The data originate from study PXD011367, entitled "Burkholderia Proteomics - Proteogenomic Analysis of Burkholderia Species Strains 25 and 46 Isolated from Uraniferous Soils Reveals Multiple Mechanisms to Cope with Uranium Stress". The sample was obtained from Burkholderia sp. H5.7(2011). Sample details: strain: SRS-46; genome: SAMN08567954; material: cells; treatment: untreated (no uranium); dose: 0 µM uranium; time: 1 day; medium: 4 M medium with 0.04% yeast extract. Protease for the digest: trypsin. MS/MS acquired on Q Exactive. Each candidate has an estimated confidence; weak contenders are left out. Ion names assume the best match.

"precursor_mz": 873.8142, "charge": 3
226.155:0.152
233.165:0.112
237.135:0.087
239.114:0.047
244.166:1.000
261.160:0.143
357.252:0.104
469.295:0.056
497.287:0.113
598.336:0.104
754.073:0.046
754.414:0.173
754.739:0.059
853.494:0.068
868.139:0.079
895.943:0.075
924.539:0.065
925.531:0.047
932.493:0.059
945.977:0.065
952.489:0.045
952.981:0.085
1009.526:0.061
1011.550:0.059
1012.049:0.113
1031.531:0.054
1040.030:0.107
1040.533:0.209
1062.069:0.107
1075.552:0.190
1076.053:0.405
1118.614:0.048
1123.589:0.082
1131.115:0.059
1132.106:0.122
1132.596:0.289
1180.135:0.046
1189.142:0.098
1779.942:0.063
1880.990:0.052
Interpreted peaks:
y_2+ +PK: 244.166
y_3+ +I: 357.252
y_19++: 1011.550
y_20++ +T: 1062.069
y_21+++ +H: 754.073
y_22++ +V: 1180.135
b_2+ +FI: 261.160
b_4+ +VH: 497.287
b_5+ +T: 598.336
b_8+ +GVV: 853.494
b_9+ +A: 924.539
b_19++: 1040.030
b_20++ +A: 1075.552
y_2-H2O+: 226.155
a_2+: 233.165
a_4+: 469.295
precursor-NH3+++: 868.139
int(VH): 237.135
int(HT): 239.114
y_19++ 13C: 1012.049
b_19++ 13C: 1040.533
b_20++ 13C: 1076.053
Interpretation: FIVHTGVVAPLDRENVDTDAIIPK (prob. 0.90)
Mods: none | Monoisotopic mass: 2618.4068 Da | Precursor mass error: +5.3 ppm | Bonds covered: 10 of 23 | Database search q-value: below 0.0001 | From protein: 3-isopropylmalate dehydratase small subunit (leuD, A0AAP4RPP7) | Residues: 4-27 | Measured neutral mass: 2618.421 Da | Residues the ladder does not order: F1-I2, G6-V8, P10-D19, P23-K24